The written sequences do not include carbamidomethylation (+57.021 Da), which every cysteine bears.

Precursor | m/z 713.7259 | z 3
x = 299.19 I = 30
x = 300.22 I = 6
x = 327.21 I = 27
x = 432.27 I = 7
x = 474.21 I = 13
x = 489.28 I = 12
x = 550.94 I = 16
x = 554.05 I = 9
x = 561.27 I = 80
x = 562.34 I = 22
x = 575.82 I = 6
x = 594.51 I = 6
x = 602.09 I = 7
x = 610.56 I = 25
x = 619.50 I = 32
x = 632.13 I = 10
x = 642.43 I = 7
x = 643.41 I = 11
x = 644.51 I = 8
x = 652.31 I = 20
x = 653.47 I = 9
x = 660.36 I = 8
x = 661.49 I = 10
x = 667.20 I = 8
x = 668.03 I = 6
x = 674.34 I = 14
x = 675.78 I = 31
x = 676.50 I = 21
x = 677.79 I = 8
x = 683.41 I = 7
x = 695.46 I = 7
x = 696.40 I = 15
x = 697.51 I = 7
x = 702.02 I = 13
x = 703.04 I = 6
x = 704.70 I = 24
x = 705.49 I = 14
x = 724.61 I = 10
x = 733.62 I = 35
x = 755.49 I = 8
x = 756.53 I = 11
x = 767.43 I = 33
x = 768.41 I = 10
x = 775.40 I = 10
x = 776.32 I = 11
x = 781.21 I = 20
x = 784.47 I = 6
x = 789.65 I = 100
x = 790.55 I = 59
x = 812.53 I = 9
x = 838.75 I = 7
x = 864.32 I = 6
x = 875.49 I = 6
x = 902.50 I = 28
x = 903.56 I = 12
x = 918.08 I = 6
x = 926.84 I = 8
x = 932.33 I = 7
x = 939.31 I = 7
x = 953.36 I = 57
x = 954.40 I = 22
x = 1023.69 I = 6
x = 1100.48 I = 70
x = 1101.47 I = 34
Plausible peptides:
- VYSPHVLNLTLIDLPGMTR (prob. 0.99)
Molecular formula: C97H159N25O27S
Monoisotopic mass: 2138.1558 Da
Mass error: +0.0 ppm
Matched intensity: 41%
Backbone bonds with an ion: 7 of 18
Stretches of unproven order: V1-Y2, S3-V6, L7-L9, T10-L11, P15-R19
Assignments: 554.05 = b10-H2O²⁺, 561.27 = y5, 562.34 = y5 isotope, 610.56 = b11-H2O²⁺, 619.50 = b11²⁺, 674.34 = y6, 675.78 = b12²⁺, 683.41 = b6, 724.61 = b13-H2O²⁺, 733.62 = b13²⁺, 789.65 = y7, 790.55 = y7 isotope, 902.50 = y8, 903.56 = y8 isotope, 939.31 = y17²⁺, 1023.69 = b9

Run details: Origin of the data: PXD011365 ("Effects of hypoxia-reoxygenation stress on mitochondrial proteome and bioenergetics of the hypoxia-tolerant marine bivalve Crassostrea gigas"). Source organism: Magallana gigas. Recorded for this sample: material: gill mitochondria; extract: phosphoprotein-enriched mitochondrial proteins. The enzyme used for digestion was trypsin. Fragments were measured at unit resolution, so match them within 0.5 m/z.